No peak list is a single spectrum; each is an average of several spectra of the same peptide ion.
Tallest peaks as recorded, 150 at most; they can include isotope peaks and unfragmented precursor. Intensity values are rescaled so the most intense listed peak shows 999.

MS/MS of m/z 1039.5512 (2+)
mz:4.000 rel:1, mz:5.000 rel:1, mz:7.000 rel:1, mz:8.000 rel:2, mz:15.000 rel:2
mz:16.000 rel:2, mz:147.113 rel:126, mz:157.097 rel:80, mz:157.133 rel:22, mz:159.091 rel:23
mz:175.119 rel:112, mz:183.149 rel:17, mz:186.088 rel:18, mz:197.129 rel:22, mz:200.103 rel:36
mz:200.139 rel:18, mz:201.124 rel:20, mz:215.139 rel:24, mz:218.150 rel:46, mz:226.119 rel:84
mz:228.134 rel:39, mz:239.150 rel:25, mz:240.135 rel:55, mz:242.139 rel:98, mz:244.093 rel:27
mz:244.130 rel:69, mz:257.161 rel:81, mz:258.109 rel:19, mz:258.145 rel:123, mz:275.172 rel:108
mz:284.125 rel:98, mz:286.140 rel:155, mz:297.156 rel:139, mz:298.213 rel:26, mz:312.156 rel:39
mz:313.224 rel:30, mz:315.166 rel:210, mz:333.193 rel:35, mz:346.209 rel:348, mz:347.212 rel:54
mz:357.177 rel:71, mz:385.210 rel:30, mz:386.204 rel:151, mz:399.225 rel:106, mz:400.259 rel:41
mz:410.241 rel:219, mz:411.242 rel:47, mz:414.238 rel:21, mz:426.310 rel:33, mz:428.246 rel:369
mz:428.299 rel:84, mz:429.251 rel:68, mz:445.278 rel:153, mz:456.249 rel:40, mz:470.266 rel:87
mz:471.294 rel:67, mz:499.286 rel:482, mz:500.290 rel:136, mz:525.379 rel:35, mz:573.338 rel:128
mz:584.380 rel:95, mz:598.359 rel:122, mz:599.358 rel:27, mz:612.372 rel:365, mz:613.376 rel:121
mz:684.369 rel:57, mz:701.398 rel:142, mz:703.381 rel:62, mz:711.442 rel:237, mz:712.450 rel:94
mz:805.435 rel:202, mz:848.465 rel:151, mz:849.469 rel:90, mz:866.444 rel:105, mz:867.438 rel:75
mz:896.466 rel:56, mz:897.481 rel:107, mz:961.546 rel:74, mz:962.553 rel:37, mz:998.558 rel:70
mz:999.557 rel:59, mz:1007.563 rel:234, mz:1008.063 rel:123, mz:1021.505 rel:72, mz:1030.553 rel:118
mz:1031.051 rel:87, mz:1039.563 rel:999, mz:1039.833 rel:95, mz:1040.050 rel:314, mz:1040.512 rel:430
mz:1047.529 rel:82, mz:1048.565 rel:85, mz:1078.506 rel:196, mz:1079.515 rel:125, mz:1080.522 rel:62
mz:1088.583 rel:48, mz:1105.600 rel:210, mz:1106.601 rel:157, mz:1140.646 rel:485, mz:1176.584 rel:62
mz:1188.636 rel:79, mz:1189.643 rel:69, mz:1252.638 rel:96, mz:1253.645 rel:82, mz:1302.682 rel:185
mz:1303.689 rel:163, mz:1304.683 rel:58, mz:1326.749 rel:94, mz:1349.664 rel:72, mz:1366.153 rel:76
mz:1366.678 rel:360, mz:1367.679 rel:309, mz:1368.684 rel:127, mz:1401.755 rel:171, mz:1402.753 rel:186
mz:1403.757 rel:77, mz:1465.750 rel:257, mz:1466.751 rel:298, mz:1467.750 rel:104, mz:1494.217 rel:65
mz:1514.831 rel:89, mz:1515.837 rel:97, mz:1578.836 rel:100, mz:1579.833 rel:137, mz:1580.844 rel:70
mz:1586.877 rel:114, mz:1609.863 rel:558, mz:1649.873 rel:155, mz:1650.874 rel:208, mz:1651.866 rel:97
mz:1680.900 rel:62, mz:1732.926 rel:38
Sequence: ADKIAIVN(deam)M(ox)GSLFQQVAQK (prob. 99%)
PTMs: deamidation on N8 and oxidation on M9; Molecular formula: C91H152N24O29S; Calculated monoisotopic mass: 2077.0878 Da; Explained intensity: 55%; Cleavages seen: 16 of 18; Protein: Chaperone protein Skp (skp, P0AEU7); Stretches of unproven order: A1-K3
Identified fragments:
y1	147.113
internal-AQ	200.103
internal-QV-CO	200.139
internal-SL	201.124
internal-QV	228.134
internal-DK	244.130
y2-H2O	257.161
y2-NH3	258.145
y2	275.172
b3-H2O	297.156
internal-IAI	298.213
internal-KIA	313.224
b3	315.166
y3	346.209
y3 isotope	347.212
internal-AIVN(deam)	399.225
a4	400.259
b4-H2O	410.241
b4-H2O isotope	411.242
internal-KIAI	426.310
b4	428.246
b4 isotope	429.251
y4	445.278
a5	471.294
b5	499.286
b5 isotope	500.290
y5	573.338
a6	584.380
b6	612.372
b6 isotope	613.376
y6-NH3	684.369
y6	701.398
b7	711.442
b7 isotope	712.450
y7	848.465
y7 isotope	849.469
y8	961.546
y8 isotope	962.553
precursor-CH4SO 2+	1007.563
precursor-CH4SO 2+ isotope	1008.063
precursor 2+	1039.563
precursor 2+ isotope	1040.050
y9	1048.565
y10-NH3	1088.583
y10	1105.600
y10 isotope	1106.601
y11-CH4SO	1188.636
y11-CH4SO isotope	1189.643
y11	1252.638
y11 isotope	1253.645
y12-H2O	1349.664
y13-CH4SO	1402.753
y13-CH4SO isotope	1403.757
y13	1466.751
y13 isotope	1467.750
y14-CH4SO	1515.837
y14	1579.833
y14 isotope	1580.844
y15-CH4SO	1586.877
y15	1650.874
y15 isotope	1651.866
b16	1732.926

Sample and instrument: Material from Escherichia coli was analysed. The technique used to fragment the peptides was HCD.